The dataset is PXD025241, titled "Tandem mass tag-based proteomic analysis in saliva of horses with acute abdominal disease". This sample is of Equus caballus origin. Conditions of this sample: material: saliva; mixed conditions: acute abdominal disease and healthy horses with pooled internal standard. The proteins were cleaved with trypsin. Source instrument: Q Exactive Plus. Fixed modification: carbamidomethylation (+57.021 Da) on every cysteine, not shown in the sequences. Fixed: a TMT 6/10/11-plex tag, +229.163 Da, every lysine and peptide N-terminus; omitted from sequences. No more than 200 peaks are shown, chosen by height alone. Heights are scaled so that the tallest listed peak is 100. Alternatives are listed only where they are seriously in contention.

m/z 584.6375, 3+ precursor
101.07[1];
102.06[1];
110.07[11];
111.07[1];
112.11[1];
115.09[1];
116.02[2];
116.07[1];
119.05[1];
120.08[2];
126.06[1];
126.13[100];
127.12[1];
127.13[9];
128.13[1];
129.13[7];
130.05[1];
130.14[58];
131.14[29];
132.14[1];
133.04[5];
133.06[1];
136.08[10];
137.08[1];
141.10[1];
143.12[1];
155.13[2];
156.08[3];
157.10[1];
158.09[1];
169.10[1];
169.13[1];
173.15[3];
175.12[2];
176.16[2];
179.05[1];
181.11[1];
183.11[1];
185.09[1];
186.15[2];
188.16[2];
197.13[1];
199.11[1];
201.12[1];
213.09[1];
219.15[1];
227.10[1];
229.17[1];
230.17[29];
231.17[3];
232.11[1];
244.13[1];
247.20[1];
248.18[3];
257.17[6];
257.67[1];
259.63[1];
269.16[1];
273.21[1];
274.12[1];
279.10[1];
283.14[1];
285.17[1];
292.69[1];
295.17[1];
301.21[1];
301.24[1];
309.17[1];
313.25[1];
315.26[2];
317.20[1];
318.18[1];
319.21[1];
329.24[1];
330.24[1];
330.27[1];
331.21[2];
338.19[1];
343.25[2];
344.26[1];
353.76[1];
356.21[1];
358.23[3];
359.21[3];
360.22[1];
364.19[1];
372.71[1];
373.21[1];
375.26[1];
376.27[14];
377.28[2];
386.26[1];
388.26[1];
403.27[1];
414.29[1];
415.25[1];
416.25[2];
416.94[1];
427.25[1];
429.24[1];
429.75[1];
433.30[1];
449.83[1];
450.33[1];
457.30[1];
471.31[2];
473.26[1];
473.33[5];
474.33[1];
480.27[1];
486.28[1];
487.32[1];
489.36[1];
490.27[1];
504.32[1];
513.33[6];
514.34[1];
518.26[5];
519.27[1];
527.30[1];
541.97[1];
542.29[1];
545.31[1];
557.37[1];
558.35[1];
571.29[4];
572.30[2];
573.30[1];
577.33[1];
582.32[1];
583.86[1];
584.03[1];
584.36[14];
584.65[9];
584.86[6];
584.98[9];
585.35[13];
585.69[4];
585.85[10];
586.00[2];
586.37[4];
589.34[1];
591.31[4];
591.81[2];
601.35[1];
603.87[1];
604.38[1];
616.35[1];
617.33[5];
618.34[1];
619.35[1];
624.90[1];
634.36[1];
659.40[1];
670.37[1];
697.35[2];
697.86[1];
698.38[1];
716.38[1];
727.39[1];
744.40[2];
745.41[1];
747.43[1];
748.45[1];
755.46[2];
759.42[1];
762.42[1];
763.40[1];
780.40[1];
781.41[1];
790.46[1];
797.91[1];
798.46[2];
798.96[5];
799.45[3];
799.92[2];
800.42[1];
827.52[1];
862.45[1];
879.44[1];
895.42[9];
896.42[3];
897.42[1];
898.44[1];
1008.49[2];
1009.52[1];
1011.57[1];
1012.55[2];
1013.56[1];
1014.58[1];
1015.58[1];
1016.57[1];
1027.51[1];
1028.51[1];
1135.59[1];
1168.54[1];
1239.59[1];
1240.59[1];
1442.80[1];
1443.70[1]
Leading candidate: QCVYDLCAHK, probability 99%
Modified residues: only the fixed ones; Elemental formula: C70[13C]8H124N18[15N]2O21S2; Mass error: +0.4 ppm; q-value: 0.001; Neutral mass: 1750.891 Da; Order not fixed by the main ion series: none
Assignments:
376.27,y1
513.33,y2
257.17,y2++
292.69,y3++
744.40,y4
372.71,y4++
429.24,y5++
1135.59,y7
358.23,b1
518.26,b2
617.33,b3
780.40,b4
895.42,b5
1008.49,b6
1168.54,b7
364.19,y4-NH3++
330.24,a1
490.27,a2
589.34,a3
101.07,immonium Q
110.07,immonium H
133.04,immonium C(cam)
136.08,immonium Y
230.17,intact tag
126.13,reporter
127.12,reporter
127.13,reporter
128.13,reporter
129.13,reporter
130.14,reporter
131.14,reporter
111.07,immonium H isotope
132.14,reporter isotope
137.08,immonium Y isotope
231.17,intact tag isotope
257.67,y2++ isotope
373.21,y4++ isotope
377.28,y1 isotope
514.34,y2 isotope
745.41,y4 isotope
781.41,b4 isotope
896.42,b5 isotope
897.42,b5 2nd isotope